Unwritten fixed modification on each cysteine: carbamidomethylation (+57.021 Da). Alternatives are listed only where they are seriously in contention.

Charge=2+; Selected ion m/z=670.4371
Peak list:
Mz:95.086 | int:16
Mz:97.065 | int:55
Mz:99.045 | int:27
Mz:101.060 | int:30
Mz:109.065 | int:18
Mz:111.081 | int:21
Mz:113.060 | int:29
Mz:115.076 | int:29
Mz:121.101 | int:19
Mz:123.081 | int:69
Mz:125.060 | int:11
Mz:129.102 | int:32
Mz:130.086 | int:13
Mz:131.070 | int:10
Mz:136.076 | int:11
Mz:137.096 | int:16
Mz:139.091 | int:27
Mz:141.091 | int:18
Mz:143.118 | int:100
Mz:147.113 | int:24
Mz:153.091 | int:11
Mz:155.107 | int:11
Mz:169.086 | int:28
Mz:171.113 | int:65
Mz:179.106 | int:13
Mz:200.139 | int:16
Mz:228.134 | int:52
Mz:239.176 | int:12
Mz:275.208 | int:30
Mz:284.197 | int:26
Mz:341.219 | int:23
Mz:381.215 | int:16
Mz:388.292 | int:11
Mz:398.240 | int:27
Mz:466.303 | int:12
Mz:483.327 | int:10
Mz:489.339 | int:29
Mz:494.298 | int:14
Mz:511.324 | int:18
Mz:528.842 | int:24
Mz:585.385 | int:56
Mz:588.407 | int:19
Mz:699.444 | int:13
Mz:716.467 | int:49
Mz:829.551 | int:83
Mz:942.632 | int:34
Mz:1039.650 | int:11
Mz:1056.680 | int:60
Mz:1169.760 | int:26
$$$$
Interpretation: GILNLLQVTIKK
Reliability: high, 99%
Elemental formula: C62H114N16O16
Monoisotopic mass: 1338.8599 Da
Intensity explained: 64%
Precursor neutral mass: 1338.860 Da
Fragment matches:
a2 143.118
y7 829.551
b2 171.113
y9 1056.680
y10 2+ 585.385
int. LN 228.134
y6 716.467
y8 942.632
y1-H2O 129.102
y2 275.208
y4 489.339
b4 398.240
y10 1169.760
b3 284.197
y1 147.113
y9 2+ 528.842
int. ILN 341.219
y5 588.407
b5 511.324
int. LN-CO 200.139
b4-NH3 381.215
b5-NH3 494.298
y1-NH3 130.086
y6-NH3 699.444
y3 388.292
y9-NH3 1039.650
a5 483.327

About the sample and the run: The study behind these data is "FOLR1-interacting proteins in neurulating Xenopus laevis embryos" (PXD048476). The sample was prepared from Xenopus laevis. Peptides were produced with trypsin as the protease. For these measurements the instrument was Q Exactive.